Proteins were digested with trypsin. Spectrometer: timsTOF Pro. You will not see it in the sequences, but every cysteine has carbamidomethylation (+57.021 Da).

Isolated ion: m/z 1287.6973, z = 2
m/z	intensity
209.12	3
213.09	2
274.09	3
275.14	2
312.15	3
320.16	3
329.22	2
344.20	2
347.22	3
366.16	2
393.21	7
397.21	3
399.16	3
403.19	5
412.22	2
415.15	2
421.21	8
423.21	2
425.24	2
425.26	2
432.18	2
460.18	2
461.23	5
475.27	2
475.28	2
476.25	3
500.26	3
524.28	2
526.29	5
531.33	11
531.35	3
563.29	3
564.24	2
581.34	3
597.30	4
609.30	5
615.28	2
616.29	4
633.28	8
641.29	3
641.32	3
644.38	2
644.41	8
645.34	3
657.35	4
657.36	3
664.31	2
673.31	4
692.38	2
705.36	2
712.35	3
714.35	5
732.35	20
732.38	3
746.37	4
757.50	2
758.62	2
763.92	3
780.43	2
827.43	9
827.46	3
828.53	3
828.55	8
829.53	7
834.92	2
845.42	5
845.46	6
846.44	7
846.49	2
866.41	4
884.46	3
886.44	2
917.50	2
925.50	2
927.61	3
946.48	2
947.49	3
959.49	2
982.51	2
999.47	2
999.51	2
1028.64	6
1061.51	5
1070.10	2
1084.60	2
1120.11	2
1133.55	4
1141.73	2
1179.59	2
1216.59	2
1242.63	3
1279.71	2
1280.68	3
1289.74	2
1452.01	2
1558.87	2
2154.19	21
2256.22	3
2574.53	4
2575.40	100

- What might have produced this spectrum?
  1. VGYTPDVLTDATAELTVALLLATAR - 0.99

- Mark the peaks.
  y(5) (531.33) | y(6) (644.41) | y(7) (757.50) | y(8) (828.53) | y(9) (927.61) | y(10) (1028.64) | y(11) (1141.73) | y(21) (2154.19) | b(3) (320.16) | b(4) (421.21) | b(6) (633.28) | b(7) (732.35) | b(9) (946.48) | b(10) (1061.51) | b(4)-H2O (403.19) | b(6)-H2O (615.28) | b(7)-H2O (714.35) | b(8)-H2O (827.43) | a(4) (393.21) | internal PDVL (425.24) | internal PDVLTD (641.32)

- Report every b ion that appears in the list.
  b3, b4, b6, b7, b9 and b10.

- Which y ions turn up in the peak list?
  y5, y6, y7, y8, y9, y10, y11 and y21.

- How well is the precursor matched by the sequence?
  Calculation gives m/z 1287.7049, hence an error of -5.9 ppm.

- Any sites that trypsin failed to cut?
  No.